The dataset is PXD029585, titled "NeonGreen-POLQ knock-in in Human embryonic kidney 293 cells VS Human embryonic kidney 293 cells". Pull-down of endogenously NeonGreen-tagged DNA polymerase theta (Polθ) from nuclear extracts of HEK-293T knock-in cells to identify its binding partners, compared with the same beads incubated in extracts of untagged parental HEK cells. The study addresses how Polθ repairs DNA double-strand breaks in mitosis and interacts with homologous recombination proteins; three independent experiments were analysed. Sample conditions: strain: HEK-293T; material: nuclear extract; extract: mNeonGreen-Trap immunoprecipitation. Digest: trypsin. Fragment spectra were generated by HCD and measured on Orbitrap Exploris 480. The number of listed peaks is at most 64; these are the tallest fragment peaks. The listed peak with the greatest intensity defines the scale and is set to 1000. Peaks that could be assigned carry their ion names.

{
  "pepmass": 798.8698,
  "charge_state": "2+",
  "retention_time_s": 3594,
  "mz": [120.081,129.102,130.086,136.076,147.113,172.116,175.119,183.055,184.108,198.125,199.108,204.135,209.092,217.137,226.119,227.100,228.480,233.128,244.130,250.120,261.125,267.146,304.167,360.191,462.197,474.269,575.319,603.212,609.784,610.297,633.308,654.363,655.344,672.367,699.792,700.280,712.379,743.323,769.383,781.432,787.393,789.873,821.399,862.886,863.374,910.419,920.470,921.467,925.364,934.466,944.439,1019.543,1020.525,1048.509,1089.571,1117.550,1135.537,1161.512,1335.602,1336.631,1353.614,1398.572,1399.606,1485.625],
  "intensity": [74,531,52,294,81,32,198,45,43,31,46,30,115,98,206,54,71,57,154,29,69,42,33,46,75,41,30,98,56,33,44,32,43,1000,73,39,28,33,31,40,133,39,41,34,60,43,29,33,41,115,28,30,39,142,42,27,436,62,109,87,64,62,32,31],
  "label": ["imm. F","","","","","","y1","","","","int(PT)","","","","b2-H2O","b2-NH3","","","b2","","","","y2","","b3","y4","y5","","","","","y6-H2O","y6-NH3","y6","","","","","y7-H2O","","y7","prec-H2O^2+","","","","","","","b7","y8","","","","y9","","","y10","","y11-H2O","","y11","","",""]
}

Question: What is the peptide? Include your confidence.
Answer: DKW[+31.9898]SNFDPTGLER - 0.90

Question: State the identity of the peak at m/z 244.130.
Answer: The peak at m/z 244.130 is b2: the first 2 residues (DK), charge 1+.

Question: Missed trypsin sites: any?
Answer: 1; cleavage was missed after K2.

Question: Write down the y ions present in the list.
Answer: y1, y2, y4, y5, y6, y7, y8, y9, y10 and y11.

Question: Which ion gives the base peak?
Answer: The peak at m/z 672.367 is the ion y6, which here means the last 6 residues (PTGLER), charge 1+.